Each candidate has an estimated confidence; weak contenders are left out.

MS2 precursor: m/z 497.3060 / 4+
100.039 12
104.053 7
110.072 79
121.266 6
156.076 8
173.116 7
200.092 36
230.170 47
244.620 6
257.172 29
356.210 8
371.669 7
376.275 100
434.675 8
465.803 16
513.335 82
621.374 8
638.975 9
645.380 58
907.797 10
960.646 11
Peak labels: y1 = 376.275; y2 = 513.335; y2(2+) = 257.172; b4(2+) = 465.803; b7(2+) = 645.380; imm(M) = 104.053; imm(H) = 110.072; tag ion = 230.170
Possible identities: {"[+229.1629]-K[+229.1629]TELIMDAIHK[+229.1629]": "very likely, 90%"}
PTMs: a TMT 6/10/11-plex tag on the N-terminus, a TMT 6/10/11-plex tag on K1 and a TMT 6/10/11-plex tag on K11 | Explained intensity: 75% | Cleavages seen: 4 of 10 | Protein: Proline-serine-threonine phosphatase-interacting protein 2 (PSTPIP2, Q9H939) | Organism: Homo sapiens | Neutral mass: 1985.195 Da

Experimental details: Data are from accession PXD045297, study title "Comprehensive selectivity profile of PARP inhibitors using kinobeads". The sample is from Homo sapiens. Sample conditions: material: lysate mix of HEK293, K-562, HepG2 cells and placenta; method: kinobeads pull-down, TMT labelled. Digested with trypsin.